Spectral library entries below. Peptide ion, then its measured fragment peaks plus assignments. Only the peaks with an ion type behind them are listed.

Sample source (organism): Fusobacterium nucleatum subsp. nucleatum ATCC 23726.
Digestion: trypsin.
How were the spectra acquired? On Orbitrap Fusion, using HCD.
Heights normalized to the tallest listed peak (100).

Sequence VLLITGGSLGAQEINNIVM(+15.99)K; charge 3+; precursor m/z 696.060
185.17 67 a2
199.18 20 internal-LL-CO
213.16 100 b2
215.14 8 internal-IT
227.18 16 internal-LL
229.09 7 internal-NN
230.15 6 y2-CH4SO
247.11 6 internal-VM(+15.99)
258.11 8 internal-QE
294.15 44 y2
303.13 6 internal-TGGS
326.25 51 b3
329.22 11 y3-CH4SO
342.18 18 internal-INN
370.21 7 internal-LGAQ
393.22 40 y3
411.34 6 a4
439.33 8 b4
506.30 10 y4
544.28 7 y9-NH3^2+
620.35 15 y5
670.39 22 y6-CH4SO
717.37 7 y6-NH3
723.44 12 b8-H2O
734.39 40 y6
741.45 7 b8
847.48 26 y7
911.56 8 b10
976.51 23 y8
1040.57 7 y9-CH4SO
1087.54 9 y9-NH3
1104.57 10 y9
1175.60 7 y10
1232.62 16 y11
Chance of being right: 0.99

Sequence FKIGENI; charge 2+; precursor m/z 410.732
102.05 9 E immonium
120.08 100 F immonium
132.10 30 y1
229.12 11 y2-NH3
246.15 10 y2
259.14 5 b2-NH3
276.17 42 b2
300.16 14 internal-IGE
301.11 15 internal-GEN
371.24 11 b3-H2O
389.26 30 b3
414.20 12 y4-H2O
415.19 25 y4-NH3
428.25 7 internal-KIGE
446.28 4 b4
575.32 8 b5
673.38 9 y6
689.36 6 b6
Chance of being right: 0.99

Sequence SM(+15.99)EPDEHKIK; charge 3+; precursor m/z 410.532
129.10 100 y1-H2O
130.09 33 y1-NH3
147.11 49 y1
171.08 40 b2-CH4SO
260.20 10 y2
318.70 10 y5-H2O^2+
385.22 7 y6^2+
388.29 9 y3
433.74 10 y7^2+
489.26 12 y8-H2O^2+
525.36 7 y4
Chance of being right: 0.98

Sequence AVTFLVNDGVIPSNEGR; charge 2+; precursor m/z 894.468
171.11 13 b2
175.12 35 y1
254.15 18 b3-H2O
272.16 19 b3
401.22 19 b4-H2O
419.23 10 b4
642.29 12 y6-NH3
659.31 100 y6
772.40 30 y7
928.48 39 y9
1043.51 17 y10
1256.62 32 y12
Chance of being right: 0.99

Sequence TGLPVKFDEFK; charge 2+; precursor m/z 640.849
120.08 18 F immonium
129.10 47 y1-H2O
130.09 16 y1-NH3
131.08 6 a2
147.11 34 y1
159.08 38 b2
169.13 47 internal-PV-CO
197.13 26 internal-PV
228.17 3 internal-VK
254.15 3 b3-H2O
263.11 3 internal-FD
272.16 15 b3
276.17 7 y2-H2O
294.18 46 y2
325.23 17 internal-PVK
369.22 5 b4
391.20 7 internal-KFD
392.15 10 internal-FDE
405.22 14 y3-H2O
407.21 6 y6^2+
423.23 11 y3
456.75 3 y7^2+
468.28 3 b5
472.29 9 internal-PVKF
505.28 76 y8^2+
520.25 9 y4-H2O
538.26 17 y4
561.82 6 y9^2+
587.32 19 internal-PVKFD
667.31 14 y5-H2O
685.33 46 y5
716.37 31 internal-PVKFDE
795.41 7 y6-H2O
813.42 75 y6
858.47 6 b8
912.49 29 y7
987.52 9 b9
991.53 8 y8-H2O
1009.54 100 y8
Chance of being right: 0.99